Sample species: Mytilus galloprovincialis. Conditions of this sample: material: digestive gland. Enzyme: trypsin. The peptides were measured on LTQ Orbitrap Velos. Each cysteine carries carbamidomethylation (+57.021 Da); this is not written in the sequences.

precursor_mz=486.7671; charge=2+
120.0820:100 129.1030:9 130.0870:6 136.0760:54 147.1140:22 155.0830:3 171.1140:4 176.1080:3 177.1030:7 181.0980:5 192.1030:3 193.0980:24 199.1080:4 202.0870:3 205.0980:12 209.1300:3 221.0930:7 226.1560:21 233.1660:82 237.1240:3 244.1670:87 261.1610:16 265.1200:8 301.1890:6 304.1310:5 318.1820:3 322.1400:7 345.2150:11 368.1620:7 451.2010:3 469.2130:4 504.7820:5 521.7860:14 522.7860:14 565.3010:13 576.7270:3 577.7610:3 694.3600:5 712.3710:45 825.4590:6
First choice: FLFGYTPK
Certainty: firm, 99%
Modifications: none | Chemical formula: C50H69N9O11 | Monoisotopic mass: 971.5117 Da | Explained intensity: 90% | Bond coverage: 6 of 7 | Protein's organism: Mytilus galloprovincialis | Order not fixed by the main ion series: G4-Y5
Annotation: y(1) at 147.1140, y(2) at 244.1670, y(3) at 345.2150, y(5) at 565.3010, y(6) at 712.3710, y(7) at 825.4590, b(2) at 261.1610, y(1)-H2O at 129.1030, y(1)-NH3 at 130.0870, y(2)-H2O at 226.1560, y(6)-H2O at 694.3600, a(2) at 233.1660, internal TP-CO at 171.1140, internal FG-CO at 177.1030, internal TP-H2O at 181.0980, internal GY-CO at 193.0980, internal TP at 199.1080, internal FG at 205.0980, internal GY at 221.0930, internal YT-CO at 237.1240, internal YT at 265.1200, internal GYT-H2O at 304.1310, internal LFG at 318.1820, internal GYT at 322.1400, internal FGY at 368.1620, internal FGYT at 469.2130, immonium F at 120.0820, immonium Y at 136.0760